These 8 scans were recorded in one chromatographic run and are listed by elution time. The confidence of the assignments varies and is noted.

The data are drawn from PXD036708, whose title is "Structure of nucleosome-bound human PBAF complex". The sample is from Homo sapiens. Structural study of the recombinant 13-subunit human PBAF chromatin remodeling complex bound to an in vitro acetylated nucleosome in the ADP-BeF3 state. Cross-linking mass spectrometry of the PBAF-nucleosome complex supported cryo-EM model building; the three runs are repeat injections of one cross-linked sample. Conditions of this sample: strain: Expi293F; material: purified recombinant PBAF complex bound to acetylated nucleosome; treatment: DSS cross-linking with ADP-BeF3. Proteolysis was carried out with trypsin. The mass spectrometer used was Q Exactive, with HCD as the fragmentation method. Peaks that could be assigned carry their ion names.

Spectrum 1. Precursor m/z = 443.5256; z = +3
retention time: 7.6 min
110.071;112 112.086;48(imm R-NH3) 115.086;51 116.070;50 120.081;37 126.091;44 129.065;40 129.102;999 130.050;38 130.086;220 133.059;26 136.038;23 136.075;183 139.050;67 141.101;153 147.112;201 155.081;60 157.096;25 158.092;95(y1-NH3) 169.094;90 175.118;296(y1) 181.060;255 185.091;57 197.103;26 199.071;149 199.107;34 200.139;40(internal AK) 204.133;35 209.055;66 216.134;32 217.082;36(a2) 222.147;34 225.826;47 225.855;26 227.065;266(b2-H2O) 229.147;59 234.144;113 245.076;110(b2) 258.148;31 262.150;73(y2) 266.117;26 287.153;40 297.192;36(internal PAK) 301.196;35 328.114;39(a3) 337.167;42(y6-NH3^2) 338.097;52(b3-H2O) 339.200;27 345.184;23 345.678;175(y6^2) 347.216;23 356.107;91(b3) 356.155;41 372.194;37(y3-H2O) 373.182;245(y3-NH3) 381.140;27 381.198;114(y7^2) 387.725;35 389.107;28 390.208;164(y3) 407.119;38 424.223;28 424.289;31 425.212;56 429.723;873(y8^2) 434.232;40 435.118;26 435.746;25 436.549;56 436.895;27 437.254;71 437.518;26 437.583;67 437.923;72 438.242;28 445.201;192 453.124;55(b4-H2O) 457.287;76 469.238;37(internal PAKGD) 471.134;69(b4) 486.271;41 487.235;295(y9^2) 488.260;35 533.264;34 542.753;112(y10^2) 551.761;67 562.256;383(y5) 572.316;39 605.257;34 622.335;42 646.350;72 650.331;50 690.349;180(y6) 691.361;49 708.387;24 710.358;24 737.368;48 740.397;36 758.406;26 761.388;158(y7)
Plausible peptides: {"EDE(-h2o)DPAKGDQSR": "40%", "ED(-h2o)EDPAKGDQSR": "35%", "E(-h2o)DEDPAKGDQSR": "10%"}

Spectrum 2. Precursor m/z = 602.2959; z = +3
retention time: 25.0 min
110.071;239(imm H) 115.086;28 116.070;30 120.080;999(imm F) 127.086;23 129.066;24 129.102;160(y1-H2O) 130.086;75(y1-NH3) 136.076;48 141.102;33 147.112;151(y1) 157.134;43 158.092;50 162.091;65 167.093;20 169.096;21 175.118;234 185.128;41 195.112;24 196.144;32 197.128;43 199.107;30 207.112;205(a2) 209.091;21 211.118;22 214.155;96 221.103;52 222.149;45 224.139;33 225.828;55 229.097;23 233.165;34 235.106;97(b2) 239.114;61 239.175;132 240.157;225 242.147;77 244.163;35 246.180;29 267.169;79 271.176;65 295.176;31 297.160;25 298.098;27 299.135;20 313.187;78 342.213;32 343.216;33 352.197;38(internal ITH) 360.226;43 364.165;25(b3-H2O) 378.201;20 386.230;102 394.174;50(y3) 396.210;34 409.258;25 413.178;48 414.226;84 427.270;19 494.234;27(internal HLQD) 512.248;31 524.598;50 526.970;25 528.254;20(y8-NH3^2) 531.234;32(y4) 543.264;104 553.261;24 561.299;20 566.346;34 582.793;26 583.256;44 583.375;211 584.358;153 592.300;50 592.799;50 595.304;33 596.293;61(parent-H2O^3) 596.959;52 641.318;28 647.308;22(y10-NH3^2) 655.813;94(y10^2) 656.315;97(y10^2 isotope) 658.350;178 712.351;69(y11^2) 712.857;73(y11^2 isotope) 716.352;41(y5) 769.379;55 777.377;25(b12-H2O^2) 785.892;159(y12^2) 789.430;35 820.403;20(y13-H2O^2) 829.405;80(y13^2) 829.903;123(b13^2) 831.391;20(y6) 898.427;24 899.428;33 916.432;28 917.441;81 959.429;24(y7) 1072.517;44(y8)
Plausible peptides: {"FSFITHLQDK(cam)HC(cam)SK": "65%"}

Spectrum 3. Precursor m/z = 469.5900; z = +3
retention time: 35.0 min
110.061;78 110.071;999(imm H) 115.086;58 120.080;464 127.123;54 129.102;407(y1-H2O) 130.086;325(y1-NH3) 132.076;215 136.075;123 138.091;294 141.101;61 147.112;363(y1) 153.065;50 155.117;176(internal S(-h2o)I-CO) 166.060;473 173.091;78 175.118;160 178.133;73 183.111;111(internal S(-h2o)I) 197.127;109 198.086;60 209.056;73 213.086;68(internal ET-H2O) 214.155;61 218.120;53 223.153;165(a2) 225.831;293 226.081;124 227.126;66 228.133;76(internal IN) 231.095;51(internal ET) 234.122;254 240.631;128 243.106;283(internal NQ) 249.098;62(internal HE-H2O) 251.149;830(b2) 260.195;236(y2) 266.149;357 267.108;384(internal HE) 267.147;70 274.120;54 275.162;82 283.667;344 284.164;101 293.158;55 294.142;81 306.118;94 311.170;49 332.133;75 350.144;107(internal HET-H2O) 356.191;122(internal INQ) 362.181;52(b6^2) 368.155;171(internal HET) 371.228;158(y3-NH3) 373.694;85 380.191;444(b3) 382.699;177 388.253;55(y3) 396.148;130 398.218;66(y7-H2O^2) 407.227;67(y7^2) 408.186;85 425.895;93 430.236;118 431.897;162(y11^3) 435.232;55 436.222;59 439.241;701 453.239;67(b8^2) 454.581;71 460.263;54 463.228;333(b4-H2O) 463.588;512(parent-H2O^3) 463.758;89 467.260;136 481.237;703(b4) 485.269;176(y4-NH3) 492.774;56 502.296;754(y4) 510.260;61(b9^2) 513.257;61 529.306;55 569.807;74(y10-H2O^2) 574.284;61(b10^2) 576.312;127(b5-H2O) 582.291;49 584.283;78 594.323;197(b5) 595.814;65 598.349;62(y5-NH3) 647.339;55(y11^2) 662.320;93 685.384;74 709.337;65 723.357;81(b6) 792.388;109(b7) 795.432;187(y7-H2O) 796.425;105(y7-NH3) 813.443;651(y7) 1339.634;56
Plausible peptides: {"IHETIES(-h2o)INQLK": "50%", "IHETIE(-h2o)SINQLK": "40%"}

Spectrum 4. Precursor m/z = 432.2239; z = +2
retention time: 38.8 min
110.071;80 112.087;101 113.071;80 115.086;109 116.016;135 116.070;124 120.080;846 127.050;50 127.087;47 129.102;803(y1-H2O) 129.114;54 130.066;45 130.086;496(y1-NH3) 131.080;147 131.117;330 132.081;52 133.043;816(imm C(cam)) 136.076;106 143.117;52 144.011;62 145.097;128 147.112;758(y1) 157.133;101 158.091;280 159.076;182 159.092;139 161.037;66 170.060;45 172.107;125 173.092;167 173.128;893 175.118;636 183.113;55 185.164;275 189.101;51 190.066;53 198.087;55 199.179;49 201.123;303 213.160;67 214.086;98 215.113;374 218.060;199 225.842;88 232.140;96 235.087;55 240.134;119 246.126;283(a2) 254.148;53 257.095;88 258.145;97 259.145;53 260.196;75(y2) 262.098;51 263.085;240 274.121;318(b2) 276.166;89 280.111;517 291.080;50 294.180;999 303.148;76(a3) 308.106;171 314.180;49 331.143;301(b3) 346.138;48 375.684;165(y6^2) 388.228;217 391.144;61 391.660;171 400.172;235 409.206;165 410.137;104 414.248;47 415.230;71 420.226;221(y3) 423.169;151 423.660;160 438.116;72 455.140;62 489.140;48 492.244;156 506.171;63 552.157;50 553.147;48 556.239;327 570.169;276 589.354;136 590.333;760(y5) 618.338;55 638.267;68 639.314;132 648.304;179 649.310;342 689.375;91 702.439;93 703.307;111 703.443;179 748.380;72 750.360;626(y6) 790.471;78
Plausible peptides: {"IC(cam)GIC(cam)LK": "99%"}

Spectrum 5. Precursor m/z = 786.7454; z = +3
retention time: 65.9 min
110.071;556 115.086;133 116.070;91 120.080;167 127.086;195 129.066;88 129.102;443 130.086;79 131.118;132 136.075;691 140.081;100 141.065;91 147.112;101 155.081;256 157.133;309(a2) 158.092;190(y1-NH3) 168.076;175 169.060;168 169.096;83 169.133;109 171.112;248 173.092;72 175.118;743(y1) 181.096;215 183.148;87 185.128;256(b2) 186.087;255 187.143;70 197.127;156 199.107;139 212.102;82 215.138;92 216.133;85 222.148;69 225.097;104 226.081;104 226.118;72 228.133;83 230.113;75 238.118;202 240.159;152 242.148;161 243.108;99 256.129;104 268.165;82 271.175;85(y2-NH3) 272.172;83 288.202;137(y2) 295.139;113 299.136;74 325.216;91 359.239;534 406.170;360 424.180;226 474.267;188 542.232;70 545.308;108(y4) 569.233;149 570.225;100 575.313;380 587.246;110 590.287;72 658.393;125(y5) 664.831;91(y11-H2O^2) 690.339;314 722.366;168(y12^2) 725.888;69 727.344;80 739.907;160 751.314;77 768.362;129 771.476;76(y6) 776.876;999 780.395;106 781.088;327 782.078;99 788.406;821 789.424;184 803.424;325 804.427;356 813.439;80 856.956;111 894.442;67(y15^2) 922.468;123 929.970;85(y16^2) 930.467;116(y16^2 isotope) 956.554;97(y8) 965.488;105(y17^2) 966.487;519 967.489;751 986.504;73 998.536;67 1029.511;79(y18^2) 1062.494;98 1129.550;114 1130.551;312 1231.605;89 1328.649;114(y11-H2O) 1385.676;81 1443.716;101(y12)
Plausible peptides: {"ALLQAASKEPEC(cam)TGQLIQELR picked at isotope +3": "95%"}

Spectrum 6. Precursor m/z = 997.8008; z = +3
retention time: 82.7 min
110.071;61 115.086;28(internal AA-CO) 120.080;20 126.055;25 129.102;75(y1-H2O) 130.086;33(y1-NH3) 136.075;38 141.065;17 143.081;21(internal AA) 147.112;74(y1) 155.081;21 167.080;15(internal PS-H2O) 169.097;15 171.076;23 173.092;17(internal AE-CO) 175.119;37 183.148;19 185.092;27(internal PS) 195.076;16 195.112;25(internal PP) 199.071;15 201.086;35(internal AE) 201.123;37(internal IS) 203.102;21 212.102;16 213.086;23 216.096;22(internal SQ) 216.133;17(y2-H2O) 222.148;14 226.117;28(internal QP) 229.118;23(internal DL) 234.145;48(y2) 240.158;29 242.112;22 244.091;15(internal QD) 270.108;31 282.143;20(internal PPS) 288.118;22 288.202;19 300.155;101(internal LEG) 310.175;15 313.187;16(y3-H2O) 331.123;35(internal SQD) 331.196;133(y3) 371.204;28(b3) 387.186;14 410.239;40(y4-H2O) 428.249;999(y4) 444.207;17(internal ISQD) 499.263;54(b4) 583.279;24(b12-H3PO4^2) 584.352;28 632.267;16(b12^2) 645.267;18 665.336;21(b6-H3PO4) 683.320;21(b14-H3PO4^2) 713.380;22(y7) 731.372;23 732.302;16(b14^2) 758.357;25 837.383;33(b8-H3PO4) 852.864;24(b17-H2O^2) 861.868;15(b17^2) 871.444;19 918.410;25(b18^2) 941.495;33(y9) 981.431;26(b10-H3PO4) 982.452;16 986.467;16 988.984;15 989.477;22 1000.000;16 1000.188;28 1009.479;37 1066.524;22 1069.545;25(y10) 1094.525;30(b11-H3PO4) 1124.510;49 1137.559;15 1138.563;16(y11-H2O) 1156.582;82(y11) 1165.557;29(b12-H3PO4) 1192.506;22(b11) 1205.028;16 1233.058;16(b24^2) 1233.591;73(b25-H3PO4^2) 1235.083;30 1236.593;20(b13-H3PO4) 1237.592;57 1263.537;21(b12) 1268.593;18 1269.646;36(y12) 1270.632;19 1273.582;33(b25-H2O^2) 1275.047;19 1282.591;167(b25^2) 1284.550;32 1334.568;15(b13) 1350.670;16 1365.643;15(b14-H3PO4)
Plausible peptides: {"VDRQPS(ph)GDSGLAAETSAISQDLEGVPPSK": "75%", "VDRQPSGDS(ph)GLAAETSAISQDLEGVPPSK": "20%"}

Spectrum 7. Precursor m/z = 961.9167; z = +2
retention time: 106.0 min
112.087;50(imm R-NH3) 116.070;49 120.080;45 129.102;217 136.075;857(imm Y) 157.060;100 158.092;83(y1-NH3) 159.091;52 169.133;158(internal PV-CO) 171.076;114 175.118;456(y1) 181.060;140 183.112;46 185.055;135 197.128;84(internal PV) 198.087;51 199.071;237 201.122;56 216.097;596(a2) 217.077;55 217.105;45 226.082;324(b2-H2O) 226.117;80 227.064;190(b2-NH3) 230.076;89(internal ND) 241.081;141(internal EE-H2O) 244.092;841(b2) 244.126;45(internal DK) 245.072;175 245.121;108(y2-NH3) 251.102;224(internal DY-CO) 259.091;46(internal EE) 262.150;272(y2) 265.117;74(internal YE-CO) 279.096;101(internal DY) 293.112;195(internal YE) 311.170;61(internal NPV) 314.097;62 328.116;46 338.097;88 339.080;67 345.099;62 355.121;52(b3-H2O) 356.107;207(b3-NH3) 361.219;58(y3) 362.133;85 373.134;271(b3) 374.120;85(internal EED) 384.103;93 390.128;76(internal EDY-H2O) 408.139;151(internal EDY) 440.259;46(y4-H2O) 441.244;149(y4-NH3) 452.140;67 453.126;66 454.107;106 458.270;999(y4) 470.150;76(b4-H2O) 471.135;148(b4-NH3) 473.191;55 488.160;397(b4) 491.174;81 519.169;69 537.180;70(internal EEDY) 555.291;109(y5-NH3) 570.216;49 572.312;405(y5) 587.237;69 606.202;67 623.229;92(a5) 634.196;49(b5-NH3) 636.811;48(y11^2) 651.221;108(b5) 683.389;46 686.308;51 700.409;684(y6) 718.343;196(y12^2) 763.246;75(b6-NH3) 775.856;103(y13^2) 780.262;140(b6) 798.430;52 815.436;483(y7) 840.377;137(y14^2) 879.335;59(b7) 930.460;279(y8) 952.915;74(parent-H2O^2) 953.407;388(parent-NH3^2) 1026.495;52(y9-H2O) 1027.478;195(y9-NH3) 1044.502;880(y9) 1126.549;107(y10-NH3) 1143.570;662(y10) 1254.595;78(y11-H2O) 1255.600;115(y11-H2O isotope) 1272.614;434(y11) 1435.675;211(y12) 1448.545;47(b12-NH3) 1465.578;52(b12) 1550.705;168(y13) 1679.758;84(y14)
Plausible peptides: {"NEEDYEVNDDKNPVSR": "99%"}

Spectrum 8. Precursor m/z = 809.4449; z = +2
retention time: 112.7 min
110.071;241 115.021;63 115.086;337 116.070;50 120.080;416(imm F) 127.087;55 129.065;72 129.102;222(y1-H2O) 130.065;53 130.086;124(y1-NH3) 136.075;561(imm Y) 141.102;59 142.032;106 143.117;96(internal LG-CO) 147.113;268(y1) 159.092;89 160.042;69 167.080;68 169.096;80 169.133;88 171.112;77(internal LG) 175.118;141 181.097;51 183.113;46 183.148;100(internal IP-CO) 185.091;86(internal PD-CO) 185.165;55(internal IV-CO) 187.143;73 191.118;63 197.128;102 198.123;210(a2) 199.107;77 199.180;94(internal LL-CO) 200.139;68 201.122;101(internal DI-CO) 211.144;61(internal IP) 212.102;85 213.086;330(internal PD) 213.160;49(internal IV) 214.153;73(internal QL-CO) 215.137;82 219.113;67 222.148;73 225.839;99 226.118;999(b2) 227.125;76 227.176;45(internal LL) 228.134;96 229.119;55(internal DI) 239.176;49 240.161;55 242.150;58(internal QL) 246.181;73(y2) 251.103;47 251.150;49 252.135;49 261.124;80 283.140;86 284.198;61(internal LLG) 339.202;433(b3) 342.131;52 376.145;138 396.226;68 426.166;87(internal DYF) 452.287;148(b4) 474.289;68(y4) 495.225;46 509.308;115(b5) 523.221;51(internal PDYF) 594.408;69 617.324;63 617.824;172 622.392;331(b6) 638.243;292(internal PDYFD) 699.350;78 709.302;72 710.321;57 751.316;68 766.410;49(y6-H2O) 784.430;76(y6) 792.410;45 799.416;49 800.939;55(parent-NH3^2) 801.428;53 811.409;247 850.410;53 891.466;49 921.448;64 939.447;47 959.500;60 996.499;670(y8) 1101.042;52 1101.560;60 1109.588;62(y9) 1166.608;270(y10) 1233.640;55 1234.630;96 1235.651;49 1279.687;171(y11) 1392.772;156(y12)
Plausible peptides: {"PQLLGIPDYFDIVK": "99%"}